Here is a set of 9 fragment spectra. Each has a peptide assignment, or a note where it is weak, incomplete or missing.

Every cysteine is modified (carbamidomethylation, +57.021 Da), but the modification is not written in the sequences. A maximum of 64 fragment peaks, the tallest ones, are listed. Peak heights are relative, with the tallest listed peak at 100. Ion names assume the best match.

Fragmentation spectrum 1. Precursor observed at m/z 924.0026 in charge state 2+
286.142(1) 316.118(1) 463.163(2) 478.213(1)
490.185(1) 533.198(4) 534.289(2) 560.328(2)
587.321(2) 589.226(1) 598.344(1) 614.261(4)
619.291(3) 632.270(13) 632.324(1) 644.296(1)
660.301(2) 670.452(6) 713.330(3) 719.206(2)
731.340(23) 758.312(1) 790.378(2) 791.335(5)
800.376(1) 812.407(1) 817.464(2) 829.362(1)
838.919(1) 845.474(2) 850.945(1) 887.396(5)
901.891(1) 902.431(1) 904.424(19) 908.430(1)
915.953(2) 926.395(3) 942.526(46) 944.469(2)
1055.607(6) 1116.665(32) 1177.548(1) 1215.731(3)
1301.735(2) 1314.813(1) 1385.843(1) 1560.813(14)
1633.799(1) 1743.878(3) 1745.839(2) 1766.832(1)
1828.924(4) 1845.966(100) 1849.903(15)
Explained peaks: y5 (670.452); y9 (1116.665); y10 +V (1215.731); y11 +V (1314.813); y12 +A (1385.843); b5 (533.198); b6 +V (632.270); b7 +V (731.340); b11 (1177.548); b6-18 (614.261); b7-18 (713.330)
Proposed sequence: TCAEAVVPSYVPIVKK(+86.04) - 20%; else TCAEAVVPSYVPIVK(+86.04)K - 15%
The site of the modification is ambiguous.

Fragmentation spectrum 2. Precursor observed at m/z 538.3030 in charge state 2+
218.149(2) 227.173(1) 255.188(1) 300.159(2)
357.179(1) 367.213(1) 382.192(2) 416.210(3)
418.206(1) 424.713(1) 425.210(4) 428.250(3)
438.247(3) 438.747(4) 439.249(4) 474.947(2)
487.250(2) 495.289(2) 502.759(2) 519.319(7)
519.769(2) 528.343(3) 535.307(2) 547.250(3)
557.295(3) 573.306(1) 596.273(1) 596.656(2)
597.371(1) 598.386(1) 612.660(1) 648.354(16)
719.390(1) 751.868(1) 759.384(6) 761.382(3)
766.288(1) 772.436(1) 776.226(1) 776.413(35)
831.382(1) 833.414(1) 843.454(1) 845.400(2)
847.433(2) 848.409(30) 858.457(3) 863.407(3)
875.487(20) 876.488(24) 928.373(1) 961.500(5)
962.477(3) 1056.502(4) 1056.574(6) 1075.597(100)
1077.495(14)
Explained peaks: y2 +AK (218.149); y4 +K(+86.04)S (519.319); y5 +E (648.354); y6 +Q (776.413); y7 +V (875.487); y7(2+) (438.247); b4 (428.250); b5 +E (557.295); b7 +K(+86.04)S (858.457); y6-17 (759.384); p (1075.597); int(VQE) (357.179)
Proposed sequence: SLVQEK(+86.04)SAK - 70%; else SLVQEKSAK(+86.04) - 20%
The site of the modification is ambiguous.

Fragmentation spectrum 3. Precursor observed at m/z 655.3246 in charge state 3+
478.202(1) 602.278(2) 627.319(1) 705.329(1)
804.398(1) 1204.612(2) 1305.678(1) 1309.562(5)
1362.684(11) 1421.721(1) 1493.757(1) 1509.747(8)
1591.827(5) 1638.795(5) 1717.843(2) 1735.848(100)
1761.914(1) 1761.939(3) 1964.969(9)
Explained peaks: y4 (627.319); y10 (1204.612); y12 +GT (1362.684); y13 +F (1509.747); y14 +E (1638.795); y15 +P (1735.848); b5 (602.278); y15-18 (1717.843)
Proposed sequence: DLPEFGTQGGVHVHK(+72.02)DR - 35%

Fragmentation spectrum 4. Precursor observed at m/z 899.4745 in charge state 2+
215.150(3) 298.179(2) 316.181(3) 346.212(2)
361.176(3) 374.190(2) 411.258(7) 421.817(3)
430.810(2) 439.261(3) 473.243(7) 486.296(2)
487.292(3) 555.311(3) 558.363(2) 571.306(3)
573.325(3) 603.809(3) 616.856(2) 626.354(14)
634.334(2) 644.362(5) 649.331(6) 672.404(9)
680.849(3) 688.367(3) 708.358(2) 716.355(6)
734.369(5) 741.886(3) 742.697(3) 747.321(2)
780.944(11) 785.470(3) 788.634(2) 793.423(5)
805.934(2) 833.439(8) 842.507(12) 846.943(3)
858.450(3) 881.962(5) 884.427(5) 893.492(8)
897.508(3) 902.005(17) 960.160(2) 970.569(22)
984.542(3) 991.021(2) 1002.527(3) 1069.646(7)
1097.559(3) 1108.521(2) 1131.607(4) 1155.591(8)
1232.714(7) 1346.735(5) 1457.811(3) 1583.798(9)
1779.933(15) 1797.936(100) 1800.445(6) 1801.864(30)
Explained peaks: y6 (649.331); y9 +K(+86.04)SF (1097.559); y14(2+) (741.886); y15 +T (1583.798); b3 +TLT (316.181); b5 +IG (486.296); b6 +S (573.325); b7 +A (644.362); b10 +GK(+86.04)S (1002.527); y4-18 (473.243); b3-18 (298.179); b4-18 (411.258); b6-18 (555.311); b7-18 (626.354); b9-18 (897.508); b10-18 (984.542); b11-18 (1131.607); p (1797.936)
Proposed sequence: TLTIGSAGK(+86.04)SFSATGWK - 90%
Mass error: +2.0 ppm

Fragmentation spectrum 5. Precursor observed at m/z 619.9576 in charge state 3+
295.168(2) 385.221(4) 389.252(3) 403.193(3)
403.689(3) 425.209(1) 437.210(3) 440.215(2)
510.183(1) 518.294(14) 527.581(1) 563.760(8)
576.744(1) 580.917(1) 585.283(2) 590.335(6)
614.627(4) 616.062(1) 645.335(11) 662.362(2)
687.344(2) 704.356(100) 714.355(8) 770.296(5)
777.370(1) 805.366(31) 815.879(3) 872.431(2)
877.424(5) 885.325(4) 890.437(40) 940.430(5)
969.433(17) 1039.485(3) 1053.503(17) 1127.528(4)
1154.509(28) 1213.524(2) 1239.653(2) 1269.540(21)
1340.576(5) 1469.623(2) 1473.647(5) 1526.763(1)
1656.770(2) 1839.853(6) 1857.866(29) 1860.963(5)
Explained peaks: y2 +K(+86.04)R (389.252); y3 +E (518.294); y4(2+) +A (295.168); y5 +D (704.356); y6 +W (890.437); y7 +Y (1053.503); y8 +C (1213.524); y10 +PY (1473.647); b3 +DIR (385.221); b5 +PY (645.335); b6 +C (805.366); b8 +YW (1154.509); b9 +D (1269.540); b10 +A (1340.576); b11 +E (1469.623); y6-18 (872.431); y6-17(2+) (437.210); a6 (777.370); p (1857.866); int(CYW) (510.183); int(PYCYW) (770.296); int(PYCYWD) (885.325)
Proposed sequence: DIRPYCYWDAEK(+86.04)R - 90%
Mass error: -0.3 ppm

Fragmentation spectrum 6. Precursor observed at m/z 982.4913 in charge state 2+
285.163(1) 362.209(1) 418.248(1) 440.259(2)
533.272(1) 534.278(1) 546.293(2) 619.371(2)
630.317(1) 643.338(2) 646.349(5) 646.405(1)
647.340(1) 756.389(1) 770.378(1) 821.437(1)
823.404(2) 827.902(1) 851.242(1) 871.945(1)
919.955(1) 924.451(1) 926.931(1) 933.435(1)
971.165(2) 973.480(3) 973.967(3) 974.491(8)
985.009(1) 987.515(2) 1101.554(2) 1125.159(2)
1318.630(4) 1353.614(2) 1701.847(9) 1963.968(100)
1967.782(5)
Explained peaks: y4 (546.293); y5 +T (647.340); y11 (1318.630); y15 (1701.847); b3 +VYV (362.209); b5 +GN (533.272); y5-17 (630.317); y16-17(2+) (924.451); p-18(2+) (973.480); p (1963.968)
Proposed sequence: VYVGNLGNN(+0.98)GNK(+86.04)TELER - 25%; else VYVGNLGN(+0.98)NGNK(+86.04)TELER - 5%; else VYVGNLGNNGN(+0.98)K(+86.04)TELER - 5%

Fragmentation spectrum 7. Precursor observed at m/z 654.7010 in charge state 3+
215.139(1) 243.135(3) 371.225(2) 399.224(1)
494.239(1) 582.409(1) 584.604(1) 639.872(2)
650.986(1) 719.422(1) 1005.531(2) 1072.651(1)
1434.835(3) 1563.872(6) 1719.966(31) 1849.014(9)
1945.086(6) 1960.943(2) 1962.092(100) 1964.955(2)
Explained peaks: y11(2+) (639.872); y13 +GV (1434.835); y14 +E (1563.872); y16 +GV (1719.966); y17 +E (1849.014); b2 +LE (243.135); b4 +GV (399.224); b10 (1005.531); a2 (215.139); p (1962.092)
Proposed sequence: LEGVEGVAHIIDPK(+86.04)AISK - 35%

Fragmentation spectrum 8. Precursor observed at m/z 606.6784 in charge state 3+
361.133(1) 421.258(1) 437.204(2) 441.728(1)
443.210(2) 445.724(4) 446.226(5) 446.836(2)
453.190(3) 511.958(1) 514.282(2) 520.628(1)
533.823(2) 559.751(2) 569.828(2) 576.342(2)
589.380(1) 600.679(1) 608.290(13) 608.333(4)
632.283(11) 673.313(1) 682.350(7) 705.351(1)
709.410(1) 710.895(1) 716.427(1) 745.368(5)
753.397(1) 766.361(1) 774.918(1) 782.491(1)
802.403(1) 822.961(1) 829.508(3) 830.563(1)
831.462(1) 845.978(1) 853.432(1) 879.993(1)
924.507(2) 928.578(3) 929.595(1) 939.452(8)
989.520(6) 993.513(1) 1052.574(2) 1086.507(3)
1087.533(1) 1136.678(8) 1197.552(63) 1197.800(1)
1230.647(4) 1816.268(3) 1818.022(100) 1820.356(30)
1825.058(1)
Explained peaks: y5 (716.427); y6 +L (829.508); y7 +V (928.578); y9 +AH (1136.678); y13(2+) (774.918); y14(2+) +I (831.462); b6 (682.350); b7 +A (753.397); b8(2+) +H (445.724); b9 +V (989.520); b11 +LQ (1230.647); y14-17(2+) (822.961); p-18(3+) (600.679); p (1818.022)
Proposed sequence: RIEPADAHVLQK(+86.04)NLK - 30%; else RIEPADAHVLQKNLK(+86.04) - 10%
The site of the modification is ambiguous.

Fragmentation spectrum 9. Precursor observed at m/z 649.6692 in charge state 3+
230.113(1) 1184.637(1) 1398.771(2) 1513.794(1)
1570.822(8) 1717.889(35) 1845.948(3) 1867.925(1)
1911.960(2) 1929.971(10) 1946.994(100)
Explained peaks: y10 (1184.637); y11 +K(+86.04) (1398.771); y12 +D (1513.794); y13 +G (1570.822); y14 +F (1717.889); y15 +Q (1845.948); b2 +TQ (230.113); p (1946.994)
Proposed sequence: TQFGDK(+86.04)IHNFGVIQEK - 40%

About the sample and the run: Biological source: Mus musculus. The protease here was trypsin. Mass spectrometer used: timsTOF Pro. Charge deconvolution was applied to those fragments whose charge was readable.